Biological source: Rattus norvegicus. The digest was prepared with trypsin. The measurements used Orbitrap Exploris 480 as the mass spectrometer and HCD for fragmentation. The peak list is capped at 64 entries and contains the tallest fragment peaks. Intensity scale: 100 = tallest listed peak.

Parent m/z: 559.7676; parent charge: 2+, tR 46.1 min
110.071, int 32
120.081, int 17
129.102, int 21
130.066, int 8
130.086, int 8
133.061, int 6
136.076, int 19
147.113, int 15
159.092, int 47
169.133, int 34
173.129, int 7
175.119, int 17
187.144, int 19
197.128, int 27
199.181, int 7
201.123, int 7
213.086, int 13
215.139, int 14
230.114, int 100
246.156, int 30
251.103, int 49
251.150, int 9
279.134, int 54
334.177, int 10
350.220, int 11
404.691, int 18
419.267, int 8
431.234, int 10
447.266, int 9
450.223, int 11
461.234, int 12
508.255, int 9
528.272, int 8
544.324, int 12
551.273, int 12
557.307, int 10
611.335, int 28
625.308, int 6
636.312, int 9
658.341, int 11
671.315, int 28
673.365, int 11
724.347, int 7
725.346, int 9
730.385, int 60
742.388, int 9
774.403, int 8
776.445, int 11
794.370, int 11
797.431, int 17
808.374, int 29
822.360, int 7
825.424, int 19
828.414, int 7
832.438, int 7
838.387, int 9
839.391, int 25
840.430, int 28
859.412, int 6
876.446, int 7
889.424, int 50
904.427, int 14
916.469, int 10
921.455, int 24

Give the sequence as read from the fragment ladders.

A precursor at m/z 559.7676 with charge 2+ means a neutral mass of 1117.521 Da.

The y series is read from the C-terminus and starts from water plus a proton (19.018):
y1 175.119: +156.101 = R
y3 431.234: +256.115 = tentatively Q + Q
y4 544.324: +113.090 = L/I
y5 673.365: +129.041 = E
y6 730.385: +57.020 = G
y7 916.469: +186.084 = W
Last y -> MH+ (whole peptide): 202.06 = maybe A + M, or D + S; order not shown

Result: [gap 202.06]WGEL[gap 256.115]R, incomplete where a mass is shown. Any L could be I.

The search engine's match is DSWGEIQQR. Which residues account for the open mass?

- DS: calculated 202.059, observed 202.06
- QQ: calculated 256.117, observed 256.115
Total: 1117.515 Da calculated, 1117.521 Da from the precursor.

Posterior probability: 99%
What each peak is: y1 +R (175.119) | y3 +QQ (431.234) | y4 +I (544.324) | y5 +E (673.365) | y6 +G (730.385) | y7 +W (916.469) | y7-NH3++ (450.223) | immonium W (159.092)